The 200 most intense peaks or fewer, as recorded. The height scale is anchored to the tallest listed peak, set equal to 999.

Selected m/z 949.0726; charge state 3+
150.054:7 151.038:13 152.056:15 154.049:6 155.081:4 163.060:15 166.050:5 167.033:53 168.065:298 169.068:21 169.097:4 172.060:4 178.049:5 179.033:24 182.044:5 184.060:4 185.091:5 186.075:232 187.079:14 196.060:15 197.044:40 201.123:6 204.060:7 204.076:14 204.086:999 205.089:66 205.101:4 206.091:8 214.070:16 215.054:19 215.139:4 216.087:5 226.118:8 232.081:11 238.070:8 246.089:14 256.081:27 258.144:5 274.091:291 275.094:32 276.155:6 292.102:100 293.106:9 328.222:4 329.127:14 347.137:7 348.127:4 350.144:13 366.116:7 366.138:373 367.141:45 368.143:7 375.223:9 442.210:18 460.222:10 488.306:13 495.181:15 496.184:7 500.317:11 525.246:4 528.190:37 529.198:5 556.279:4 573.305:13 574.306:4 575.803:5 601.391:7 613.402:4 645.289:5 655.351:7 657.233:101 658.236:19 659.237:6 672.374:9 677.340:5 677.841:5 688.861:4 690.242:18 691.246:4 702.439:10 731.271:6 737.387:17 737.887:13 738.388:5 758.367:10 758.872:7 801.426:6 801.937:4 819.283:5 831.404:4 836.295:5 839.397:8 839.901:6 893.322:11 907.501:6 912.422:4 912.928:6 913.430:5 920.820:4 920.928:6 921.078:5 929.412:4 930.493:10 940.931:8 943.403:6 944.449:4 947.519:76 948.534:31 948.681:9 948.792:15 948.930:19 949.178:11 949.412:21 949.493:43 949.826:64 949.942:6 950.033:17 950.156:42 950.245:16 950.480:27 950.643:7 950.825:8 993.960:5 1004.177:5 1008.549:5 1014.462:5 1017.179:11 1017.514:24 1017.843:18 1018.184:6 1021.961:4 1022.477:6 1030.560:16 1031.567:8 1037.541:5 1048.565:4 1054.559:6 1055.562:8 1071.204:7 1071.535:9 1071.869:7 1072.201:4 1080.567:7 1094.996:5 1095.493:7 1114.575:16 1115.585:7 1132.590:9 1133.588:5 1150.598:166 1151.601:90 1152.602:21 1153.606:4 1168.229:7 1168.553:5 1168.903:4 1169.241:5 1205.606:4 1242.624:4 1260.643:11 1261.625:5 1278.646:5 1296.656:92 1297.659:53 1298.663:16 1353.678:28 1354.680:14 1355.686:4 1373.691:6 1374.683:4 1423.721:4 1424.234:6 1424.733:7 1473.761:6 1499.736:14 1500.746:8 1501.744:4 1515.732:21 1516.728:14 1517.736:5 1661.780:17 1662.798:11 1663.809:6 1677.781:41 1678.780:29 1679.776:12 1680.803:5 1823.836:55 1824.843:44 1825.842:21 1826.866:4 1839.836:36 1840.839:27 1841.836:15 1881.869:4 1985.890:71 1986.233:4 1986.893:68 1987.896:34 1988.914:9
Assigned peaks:
m/z 488.306: y4
m/z 246.089: b2 +NM
m/z 573.305: b5 +TLL
m/z 258.144: y2-H2O
m/z 329.127: b3-H2O
m/z 442.210: b4-H2O
m/z 168.065: HexNAc-2H2O
m/z 186.075: HexNAc-H2O
m/z 204.086: HexNAc
m/z 274.091: NeuAc-H2O
m/z 292.102: NeuAc
m/z 366.138: HexHexNAc
m/z 528.190: Hex2HexNAc
m/z 657.233: HexHexNAcNeuAc
m/z 758.367: Y3(2+)
m/z 1150.598: Y1
m/z 1296.656: Y1+Fuc
m/z 1353.678: Y2
m/z 1499.736: Y2+Fuc
m/z 1515.732: Y3
m/z 1677.781: Y4
m/z 1839.836: Y5
m/z 215.139: internal-TL
m/z 328.222: internal-TLL
m/z 169.068: HexNAc-2H2O+i
m/z 187.079: HexNAc-H2O+i
m/z 205.089: HexNAc+i
m/z 206.091: HexNAc+2i
m/z 275.094: NeuAc-H2O+i
m/z 293.106: NeuAc+i
m/z 367.141: HexHexNAc+i
m/z 368.143: HexHexNAc+2i
m/z 529.198: Hex2HexNAc+i
m/z 574.306: b5+i
m/z 658.236: HexHexNAcNeuAc+i
m/z 659.237: HexHexNAcNeuAc+2i
m/z 758.872: Y3(2+)+i
m/z 1151.601: Y1+i
m/z 1152.602: Y1+2i
m/z 1153.606: Y1+3i
m/z 1297.659: Y1+Fuc+i
m/z 1298.663: Y1+Fuc+2i
m/z 1354.680: Y2+i
m/z 1355.686: Y2+2i
m/z 1500.746: Y2+Fuc+i
m/z 1501.744: Y2+Fuc+2i
m/z 1516.728: Y3+i
m/z 1517.736: Y3+2i
m/z 1678.780: Y4+i
m/z 1679.776: Y4+2i
m/z 1840.839: Y5+i
m/z 1841.836: Y5+2i
Candidate peptides:
  N(HexNAc4Hex4Fuc1NeuAc1)MTLLVEK [90%]
Mass error: -0.7 ppm | Stretches of unproven order: N1-M2, T3-L4, V6-K8

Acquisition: Digested with trypsin. Fragmentation used: HCD.